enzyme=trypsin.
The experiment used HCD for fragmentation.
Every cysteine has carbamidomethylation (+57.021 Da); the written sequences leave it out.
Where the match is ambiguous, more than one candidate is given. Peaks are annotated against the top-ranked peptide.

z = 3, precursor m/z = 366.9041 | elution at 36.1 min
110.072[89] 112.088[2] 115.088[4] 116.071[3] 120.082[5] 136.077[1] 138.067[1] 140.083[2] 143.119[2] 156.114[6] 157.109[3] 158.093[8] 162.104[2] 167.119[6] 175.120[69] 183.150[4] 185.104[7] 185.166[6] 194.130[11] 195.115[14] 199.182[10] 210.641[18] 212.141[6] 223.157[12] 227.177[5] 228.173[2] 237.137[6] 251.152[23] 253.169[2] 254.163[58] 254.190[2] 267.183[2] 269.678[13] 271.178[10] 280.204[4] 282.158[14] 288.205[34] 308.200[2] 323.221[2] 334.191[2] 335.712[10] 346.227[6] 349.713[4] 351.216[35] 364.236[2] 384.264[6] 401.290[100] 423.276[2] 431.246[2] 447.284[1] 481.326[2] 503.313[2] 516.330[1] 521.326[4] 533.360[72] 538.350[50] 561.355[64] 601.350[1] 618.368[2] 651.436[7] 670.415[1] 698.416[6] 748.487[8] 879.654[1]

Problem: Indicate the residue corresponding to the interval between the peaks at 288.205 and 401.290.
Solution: Spacing 113.085 -> leucine or isoleucine (L/I), residue mass 113.084.

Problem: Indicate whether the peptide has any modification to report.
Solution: No, none to report.

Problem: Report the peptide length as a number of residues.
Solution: The peptide is 9 residues long.

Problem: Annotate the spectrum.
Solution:
- 110.072: imm. H
- 112.088: imm. R-17
- 157.109: y1-18
- 158.093: y1-17
- 167.119: int. PP-28
- 175.120: y1
- 195.115: int. PP
- 199.182: int. LL-28
- 223.157: int. LH-28
- 227.177: int. LL
- 237.137: b2-17
- 251.152: int. LH
- 254.163: b2
- 269.678: y4^2+
- 271.178: y2-17
- 288.205: y2
- 308.200: int. PPL
- 323.221: a3
- 334.191: b3-17
- 349.713: b6^2+
- 351.216: b3
- 364.236: int. LHL
- 384.264: y3-17
- 401.290: y3
- 423.276: y7^2+
- 431.246: b4-17
- 521.326: y4-17
- 533.360: a5
- 538.350: y4
- 561.355: b5
- 651.436: y5
- 698.416: b6
- 748.487: y6

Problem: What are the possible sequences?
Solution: {"PRPPLHLLR": "99%"}

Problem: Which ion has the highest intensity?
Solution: The m/z 401.290 peak is y3, meaning the last 3 residues (LLR), charge 1+.

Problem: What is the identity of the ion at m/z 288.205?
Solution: The signal at m/z 288.205 is annotated y2: the last 2 residues (LR), charge 1+.

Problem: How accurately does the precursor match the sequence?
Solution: From the calculated m/z, 366.9013, an error of +7.5 ppm follows.

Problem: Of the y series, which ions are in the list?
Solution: y1, y2, y3, y4, y5, y6 and y7.